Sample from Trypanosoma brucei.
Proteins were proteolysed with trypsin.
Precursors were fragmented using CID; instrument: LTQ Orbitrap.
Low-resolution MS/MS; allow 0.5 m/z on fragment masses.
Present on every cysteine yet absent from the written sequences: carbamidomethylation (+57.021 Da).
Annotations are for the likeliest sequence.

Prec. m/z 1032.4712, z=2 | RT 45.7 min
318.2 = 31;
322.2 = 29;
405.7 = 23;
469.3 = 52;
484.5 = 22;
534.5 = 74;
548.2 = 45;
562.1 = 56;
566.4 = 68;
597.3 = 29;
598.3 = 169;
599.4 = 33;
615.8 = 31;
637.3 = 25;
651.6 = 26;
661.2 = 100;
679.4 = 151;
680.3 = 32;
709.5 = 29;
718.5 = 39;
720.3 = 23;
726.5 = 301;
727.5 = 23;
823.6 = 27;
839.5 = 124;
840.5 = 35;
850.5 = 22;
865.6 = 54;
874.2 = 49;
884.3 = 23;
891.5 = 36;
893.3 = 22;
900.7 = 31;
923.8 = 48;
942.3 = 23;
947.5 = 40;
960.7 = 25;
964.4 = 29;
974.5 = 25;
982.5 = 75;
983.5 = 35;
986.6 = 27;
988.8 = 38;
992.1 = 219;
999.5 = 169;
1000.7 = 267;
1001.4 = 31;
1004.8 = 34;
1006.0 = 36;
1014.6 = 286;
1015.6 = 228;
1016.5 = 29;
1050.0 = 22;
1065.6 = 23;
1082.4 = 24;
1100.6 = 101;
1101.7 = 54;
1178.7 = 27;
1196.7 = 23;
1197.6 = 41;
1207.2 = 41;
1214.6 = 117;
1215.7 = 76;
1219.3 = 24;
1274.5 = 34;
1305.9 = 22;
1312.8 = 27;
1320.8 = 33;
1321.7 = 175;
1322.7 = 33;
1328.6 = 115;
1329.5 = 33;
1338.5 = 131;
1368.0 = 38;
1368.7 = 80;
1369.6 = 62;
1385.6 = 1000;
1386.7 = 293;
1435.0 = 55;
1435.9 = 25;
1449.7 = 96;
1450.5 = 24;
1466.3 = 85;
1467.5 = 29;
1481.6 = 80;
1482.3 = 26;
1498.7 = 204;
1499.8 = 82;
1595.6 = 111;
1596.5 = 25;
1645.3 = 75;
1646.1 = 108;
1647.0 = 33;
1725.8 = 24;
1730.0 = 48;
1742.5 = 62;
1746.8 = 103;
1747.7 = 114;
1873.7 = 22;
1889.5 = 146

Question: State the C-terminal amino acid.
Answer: R, arginine.

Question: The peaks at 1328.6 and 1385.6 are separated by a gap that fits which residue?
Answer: A gap of 57.0 fits glycine (G), residue mass 57.0.

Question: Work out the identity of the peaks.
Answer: 322.2: y2 +FR | 469.3: y3 +M[+15.9949] | 598.3: y4 +E | 726.5: y5 +Q | 839.5: y6 +I | 999.5: y7 +C | 1100.6: y8 +T | 1214.6: y9 +N | 1328.6: y10 +N | 1385.6: y11 +G | 1498.7: y12 +I | 1746.8: y14 +TF | 318.2: b3 +M[+15.9949]AV | 566.4: b5 +TF | 679.4: b6 +I | 850.5: b8 +GN | 964.4: b9 +N | 1065.6: b10 +T | 1338.5: b12 +CI | 1595.6: b14 +QE | 982.5: y7-NH3 | 1082.4: y8-H2O | 1368.7: y11-NH3 | 1481.6: y12-NH3 | 548.2: b5-H2O | 661.2: b6-H2O | 718.5: b7-H2O | 947.5: b9-NH3 | 1321.7: b12-NH3 | 1449.7: b13-NH3 | 1725.8: b15-NH3 | 599.4: y4 M+1 | 680.3: b6 M+1 | 727.5: y5 M+1 | 840.5: y6 M+1 | 983.5: y7-NH3 M+1 | 1101.7: y8 M+1 | 1215.7: y9 M+1 | 1322.7: b12-NH3 M+1 | 1329.5: y10 M+1 | 1369.6: y11-NH3 M+1 | 1386.7: y11 M+1 | 1450.5: b13-NH3 M+1 | 1499.8: y12 M+1 | 1596.5: b14 M+1 | 1747.7: y14 M+1

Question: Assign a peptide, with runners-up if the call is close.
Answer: {"M[+15.9949]AVTFIGNNTCIQEM[+15.9949]FR": "firm"}

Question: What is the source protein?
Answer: Tubulin beta chain (TB927.1.2330, Q4GYY6), residues 363 to 379.